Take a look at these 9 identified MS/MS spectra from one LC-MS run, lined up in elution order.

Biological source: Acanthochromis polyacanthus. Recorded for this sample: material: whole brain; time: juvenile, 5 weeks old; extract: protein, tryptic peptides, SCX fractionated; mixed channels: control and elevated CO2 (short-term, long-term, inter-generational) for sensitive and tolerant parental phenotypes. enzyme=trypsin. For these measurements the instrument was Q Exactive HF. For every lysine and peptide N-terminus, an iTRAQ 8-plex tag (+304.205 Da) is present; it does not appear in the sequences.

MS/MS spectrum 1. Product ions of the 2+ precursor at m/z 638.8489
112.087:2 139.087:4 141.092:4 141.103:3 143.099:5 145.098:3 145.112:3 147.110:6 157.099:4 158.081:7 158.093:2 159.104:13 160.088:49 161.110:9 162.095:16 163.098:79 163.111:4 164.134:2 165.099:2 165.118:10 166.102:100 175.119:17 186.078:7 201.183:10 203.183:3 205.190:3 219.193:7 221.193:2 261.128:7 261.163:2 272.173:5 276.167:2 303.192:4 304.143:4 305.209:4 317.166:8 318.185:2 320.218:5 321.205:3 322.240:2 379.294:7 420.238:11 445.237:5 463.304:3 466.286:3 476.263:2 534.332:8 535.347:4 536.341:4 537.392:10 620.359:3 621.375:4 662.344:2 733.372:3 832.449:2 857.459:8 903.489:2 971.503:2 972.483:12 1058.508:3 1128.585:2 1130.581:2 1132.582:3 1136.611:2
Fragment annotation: 175.119: y1 +R, 857.459: y8, 420.238: b1 +D, 662.344: b3 +QN, 733.372: b4 +A, 832.449: b5 +V, 903.489: b6 +A, 158.093: y1-NH3, 112.087: immonium R-NH3
Possible identities:
1) DQNAVAAQR (prob. 90%)
Mods: only the fixed ones
Calculated mass: 1275.6838 Da
Protein: Phosphatidylinositol glycan anchor biosynthesis, class Q (A0A3Q1FMY7)
Precursor neutral mass: 1275.683 Da

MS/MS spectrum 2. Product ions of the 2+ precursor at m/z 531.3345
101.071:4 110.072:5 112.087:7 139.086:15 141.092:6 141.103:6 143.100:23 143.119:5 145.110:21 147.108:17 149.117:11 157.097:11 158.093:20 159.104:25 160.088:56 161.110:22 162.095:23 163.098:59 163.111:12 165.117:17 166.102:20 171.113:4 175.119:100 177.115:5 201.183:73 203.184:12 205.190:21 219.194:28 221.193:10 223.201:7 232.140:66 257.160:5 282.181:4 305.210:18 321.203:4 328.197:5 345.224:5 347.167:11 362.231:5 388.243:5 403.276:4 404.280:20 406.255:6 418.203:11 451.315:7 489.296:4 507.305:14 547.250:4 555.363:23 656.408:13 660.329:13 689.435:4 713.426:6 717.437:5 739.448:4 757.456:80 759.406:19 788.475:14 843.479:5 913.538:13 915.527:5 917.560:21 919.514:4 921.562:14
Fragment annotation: 175.119: y1 +R, 345.224: y3 +AV, 555.363: y5 +PI, 656.408: y6 +T, 406.255: b1 +T, 507.305: b2 +T, 717.437: b4 +PI, 788.475: b5 +A, 158.093: y1-NH3, 257.160: y2-NH3, 328.197: y3-NH3, 489.296: b2-H2O, 112.087: immonium R-NH3, 305.210: intact tag
Possible identities:
1) TTPIAVR (prob. 98%)
Mods: only the fixed ones
Calculated mass: 1060.6547 Da
Precursor neutral mass: 1060.654 Da

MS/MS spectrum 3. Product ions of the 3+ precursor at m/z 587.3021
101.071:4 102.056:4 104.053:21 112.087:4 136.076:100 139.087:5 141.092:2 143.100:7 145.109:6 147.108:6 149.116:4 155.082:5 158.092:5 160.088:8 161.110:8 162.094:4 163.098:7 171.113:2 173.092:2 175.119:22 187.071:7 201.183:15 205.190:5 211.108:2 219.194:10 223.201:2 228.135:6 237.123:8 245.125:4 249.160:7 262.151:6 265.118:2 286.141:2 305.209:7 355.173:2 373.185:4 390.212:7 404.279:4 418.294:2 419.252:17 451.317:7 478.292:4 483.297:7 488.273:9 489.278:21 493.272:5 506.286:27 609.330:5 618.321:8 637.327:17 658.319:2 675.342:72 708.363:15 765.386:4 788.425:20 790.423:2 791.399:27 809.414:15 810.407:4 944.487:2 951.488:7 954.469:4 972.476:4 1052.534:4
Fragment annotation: 175.119: y1 +R, 262.151: y2 +S, 390.212: y3 +Q, 489.278: y4 +V, 618.321: y5 +E, 675.342: y6 +G, 788.425: y7 +L, 951.488: y8 +Y, 1052.534: y9 +T, 419.252: b1 +N, 506.286: b2 +S, 637.327: b3 +M, 708.363: b4 +A, 809.414: b5 +T, 972.476: b6 +Y, 158.092: y1-NH3, 245.125: y2-NH3, 373.185: y3-NH3, 658.319: y6-NH3, 488.273: b2-H2O, 791.399: b5-H2O, 954.469: b6-H2O, 478.292: a2, 609.330: a3, 155.082: internal AT-H2O, 171.113: internal LG, 173.092: internal AT, 187.071: internal GE, 228.135: internal VQ, 237.123: internal TY-CO, 265.118: internal TY, 286.141: internal GEV, 101.071: immonium Q, 102.056: immonium E, 104.053: immonium M, 112.087: immonium R-NH3, 136.076: immonium Y
Possible identities:
1) NSMATYLGEVQSR (prob. 99%)
Mods: only the fixed ones
Calculated mass: 1758.8877 Da
Protein: Apolipoprotein Eb (A0A3Q1F5C2)
Precursor neutral mass: 1758.884 Da

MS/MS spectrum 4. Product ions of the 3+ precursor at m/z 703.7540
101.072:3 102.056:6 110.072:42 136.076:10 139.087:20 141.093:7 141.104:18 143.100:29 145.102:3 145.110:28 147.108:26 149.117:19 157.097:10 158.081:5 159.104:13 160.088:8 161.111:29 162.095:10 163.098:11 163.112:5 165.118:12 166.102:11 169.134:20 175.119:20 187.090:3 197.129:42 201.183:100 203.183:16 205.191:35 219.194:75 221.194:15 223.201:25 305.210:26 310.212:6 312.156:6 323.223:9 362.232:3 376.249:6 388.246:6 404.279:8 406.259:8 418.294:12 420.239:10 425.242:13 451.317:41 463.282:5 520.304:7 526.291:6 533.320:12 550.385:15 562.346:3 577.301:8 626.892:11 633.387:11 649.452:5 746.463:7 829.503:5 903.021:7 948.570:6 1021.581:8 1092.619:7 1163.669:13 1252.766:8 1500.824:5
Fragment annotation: 451.317: y1 +K, 1021.581: y6, 1092.619: y7 +A, 1163.669: y8 +A, 406.259: b1 +T, 463.282: b2 +G, 520.304: b3 +G, 633.387: b4 +I, 746.463: b5 +I, 562.346: y2-H2O, 829.503: b6-H2O, 102.056: immonium E, 305.210: intact tag
Possible identities:
1) TGGIITVAAGLDREK (prob. 90%)
Mods: only the fixed ones
Calculated mass: 2108.2415 Da
Protein: Cadherin 2 (A0A3Q1GW42)
Precursor neutral mass: 2108.240 Da

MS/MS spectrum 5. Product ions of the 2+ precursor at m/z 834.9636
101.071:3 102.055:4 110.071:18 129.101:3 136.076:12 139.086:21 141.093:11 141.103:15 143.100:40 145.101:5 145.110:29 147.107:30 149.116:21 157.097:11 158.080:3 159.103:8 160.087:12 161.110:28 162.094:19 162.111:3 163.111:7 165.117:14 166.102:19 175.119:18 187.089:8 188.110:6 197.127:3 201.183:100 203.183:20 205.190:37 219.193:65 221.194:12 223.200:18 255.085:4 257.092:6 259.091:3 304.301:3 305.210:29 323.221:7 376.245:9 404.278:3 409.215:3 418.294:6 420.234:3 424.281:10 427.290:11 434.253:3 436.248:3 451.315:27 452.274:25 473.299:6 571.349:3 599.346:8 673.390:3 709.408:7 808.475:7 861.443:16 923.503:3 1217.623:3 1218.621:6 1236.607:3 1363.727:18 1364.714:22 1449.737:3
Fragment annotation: 451.315: y1 +K, 709.408: y4 +GSN, 808.475: y5 +V, 923.503: y6 +D, 1217.623: y8 +FF, 452.274: b1 +F, 599.346: b2 +F, 861.443: b4 +FD, 1218.621: b8, 424.281: a1, 571.349: a2, 305.210: intact tag
Possible identities:
1) FFFDVGSNK (prob. 90%)
Mods: only the fixed ones
Calculated mass: 1667.9133 Da
Precursor neutral mass: 1667.913 Da

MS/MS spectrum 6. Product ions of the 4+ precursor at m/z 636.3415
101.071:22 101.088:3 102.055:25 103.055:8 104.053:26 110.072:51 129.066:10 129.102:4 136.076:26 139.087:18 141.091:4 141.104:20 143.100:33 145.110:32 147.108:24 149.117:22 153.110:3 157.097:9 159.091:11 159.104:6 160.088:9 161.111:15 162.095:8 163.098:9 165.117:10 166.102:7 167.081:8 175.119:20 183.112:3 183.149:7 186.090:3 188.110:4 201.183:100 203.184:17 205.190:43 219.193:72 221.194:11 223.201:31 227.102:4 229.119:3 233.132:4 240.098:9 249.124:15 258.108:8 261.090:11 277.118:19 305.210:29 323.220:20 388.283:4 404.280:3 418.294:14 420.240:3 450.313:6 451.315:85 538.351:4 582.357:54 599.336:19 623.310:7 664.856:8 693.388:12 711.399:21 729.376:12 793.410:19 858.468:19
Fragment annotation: 451.315: y1 +K, 582.357: y2 +M, 711.399: y3 +E, 858.468: y4 +F, 599.336: b5(2+), 664.856: b6(2+) +M, 729.376: b7(2+) +E, 793.410: b8(2+) +Q, 693.388: y3-H2O, 101.071: immonium Q, 102.055: immonium E, 104.053: immonium M, 305.210: intact tag
Possible identities:
1) KMEAEMEQVFEMK (prob. 99%)
Mods: only the fixed ones
Calculated mass: 2541.3409 Da
Precursor neutral mass: 2541.337 Da

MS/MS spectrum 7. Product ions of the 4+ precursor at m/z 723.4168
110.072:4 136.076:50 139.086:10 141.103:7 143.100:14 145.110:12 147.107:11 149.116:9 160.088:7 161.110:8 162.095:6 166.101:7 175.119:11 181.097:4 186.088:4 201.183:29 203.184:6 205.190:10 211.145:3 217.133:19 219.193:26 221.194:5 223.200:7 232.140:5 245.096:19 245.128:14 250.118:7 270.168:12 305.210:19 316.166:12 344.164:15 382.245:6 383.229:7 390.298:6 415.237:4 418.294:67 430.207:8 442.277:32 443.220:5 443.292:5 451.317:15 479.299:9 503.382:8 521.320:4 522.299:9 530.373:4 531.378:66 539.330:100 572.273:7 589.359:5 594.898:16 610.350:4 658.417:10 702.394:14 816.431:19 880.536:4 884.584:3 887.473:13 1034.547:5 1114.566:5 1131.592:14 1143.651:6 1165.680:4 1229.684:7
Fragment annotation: 175.119: y1 +R, 232.140: y2 +G, 442.277: y4 +PL, 539.330: y5 +P, 270.168: y5(2+), 702.394: y6 +Y, 816.431: y7 +N, 887.473: y8 +A, 1034.547: y9 +F, 1131.592: y10 +P, 418.294: b1 +L, 531.378: b2 +I, 594.898: b5(2+) +PQK, 880.536: b10(2+), 522.299: y5-NH3, 1114.566: y10-NH3, 390.298: a1, 503.382: a2, 186.088: internal AN, 211.145: internal IP, 217.133: internal PF-CO, 245.096: internal PM(+15.99), 245.128: internal PF, 316.166: internal PFA, 344.164: internal PM(+15.99)V, 430.207: internal PFAN, 572.273: internal PM(+15.99)VVE, 658.417: internal PQK, 136.076: immonium Y, 305.210: intact tag
Possible identities:
1) LIPQKPM(+15.99)VVEPFANYPPLGR (prob. 99%)
Mods: oxidation on M7
Calculated mass: 2889.6400 Da
Protein: Elongation factor 1-alpha-like (A0A3Q1G054)
Precursor neutral mass: 2889.638 Da

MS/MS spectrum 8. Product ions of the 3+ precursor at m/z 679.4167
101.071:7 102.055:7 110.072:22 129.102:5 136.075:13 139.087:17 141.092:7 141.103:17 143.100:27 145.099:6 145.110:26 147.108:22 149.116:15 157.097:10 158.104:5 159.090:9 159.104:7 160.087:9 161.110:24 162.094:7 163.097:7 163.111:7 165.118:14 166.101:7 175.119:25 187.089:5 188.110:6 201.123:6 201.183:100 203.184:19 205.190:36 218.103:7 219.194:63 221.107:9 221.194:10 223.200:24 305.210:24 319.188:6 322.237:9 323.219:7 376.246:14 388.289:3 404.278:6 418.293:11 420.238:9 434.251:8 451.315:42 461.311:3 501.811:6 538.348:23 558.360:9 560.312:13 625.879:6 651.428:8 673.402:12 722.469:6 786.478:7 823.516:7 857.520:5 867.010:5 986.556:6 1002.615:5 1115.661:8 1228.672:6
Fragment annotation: 175.119: y1 +R, 560.312: y6, 673.402: y7 +L, 786.478: y8 +I, 857.520: y9 +A, 986.556: y10 +E, 1228.672: y12 +LE, 376.246: b1 +A, 461.311: b3(2+) +KL, 625.879: b6(2+) +EEA, 102.055: immonium E, 305.210: intact tag
Possible identities:
1) AKLEEAILGSIGAR (prob. 90%)
Mods: only the fixed ones
Calculated mass: 2035.2251 Da
Precursor neutral mass: 2035.228 Da

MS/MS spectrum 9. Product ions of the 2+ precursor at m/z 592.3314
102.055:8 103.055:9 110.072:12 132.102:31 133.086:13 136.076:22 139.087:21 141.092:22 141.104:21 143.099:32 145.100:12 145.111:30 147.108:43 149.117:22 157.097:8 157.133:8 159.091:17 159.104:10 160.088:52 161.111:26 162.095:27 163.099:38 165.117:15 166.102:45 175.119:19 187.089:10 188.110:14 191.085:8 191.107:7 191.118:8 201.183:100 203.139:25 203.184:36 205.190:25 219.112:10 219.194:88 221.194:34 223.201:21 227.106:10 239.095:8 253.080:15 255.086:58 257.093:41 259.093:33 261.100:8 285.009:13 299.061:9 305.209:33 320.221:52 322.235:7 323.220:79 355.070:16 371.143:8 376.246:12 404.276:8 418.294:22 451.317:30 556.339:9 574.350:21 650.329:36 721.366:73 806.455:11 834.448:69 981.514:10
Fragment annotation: 132.102: y1 +L, 203.139: y2 +A, 650.329: b3 +TED, 721.366: b4 +A, 834.448: b5 +L, 981.514: b6 +F, 806.455: a5, 102.055: immonium E
Possible identities:
1) TEDALFAL (prob. 90%)
Mods: only the fixed ones
Calculated mass: 1182.6439 Da
Precursor neutral mass: 1182.648 Da